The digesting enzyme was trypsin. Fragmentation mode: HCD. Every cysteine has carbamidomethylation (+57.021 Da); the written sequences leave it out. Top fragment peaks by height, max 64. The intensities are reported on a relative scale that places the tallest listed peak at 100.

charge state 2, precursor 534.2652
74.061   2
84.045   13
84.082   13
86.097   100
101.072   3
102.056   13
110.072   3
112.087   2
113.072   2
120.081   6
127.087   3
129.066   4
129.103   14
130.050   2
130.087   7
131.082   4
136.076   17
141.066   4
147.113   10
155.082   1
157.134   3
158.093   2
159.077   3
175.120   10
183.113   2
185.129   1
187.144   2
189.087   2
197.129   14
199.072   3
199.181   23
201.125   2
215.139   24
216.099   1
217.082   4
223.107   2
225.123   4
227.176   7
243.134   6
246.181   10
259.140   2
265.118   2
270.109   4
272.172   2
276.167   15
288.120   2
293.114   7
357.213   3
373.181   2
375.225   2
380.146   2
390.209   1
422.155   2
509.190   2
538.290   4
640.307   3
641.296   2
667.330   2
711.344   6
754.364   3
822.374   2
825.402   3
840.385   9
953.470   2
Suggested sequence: ELASEYEVK (confidence 0.99)
Elemental formula: C47H74N10O18 | Intensity explained: 68% | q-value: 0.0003
Identified fragments:
84.045	immonium E-H2O
84.082	immonium K-NH3
86.097	immonium L/I
102.056	a1
129.103	y1-H2O
130.087	y1-NH3
131.082	internal AS-CO
136.076	immonium Y
141.066	internal AS-H2O
147.113	y1
157.134	internal LA-CO
159.077	internal AS
185.129	internal LA
189.087	internal SE-CO
199.072	internal SE-H2O
215.139	a2
217.082	internal SE
225.123	b2-H2O
243.134	b2
246.181	y2
265.118	internal EY-CO
270.109	internal ASE-H2O
288.120	internal ASE
293.114	internal EY
357.213	y3-H2O
375.225	y3
380.146	internal SEY
422.155	internal EYE
509.190	internal SEYE
538.290	y4
667.330	y5
754.364	y6
825.402	y7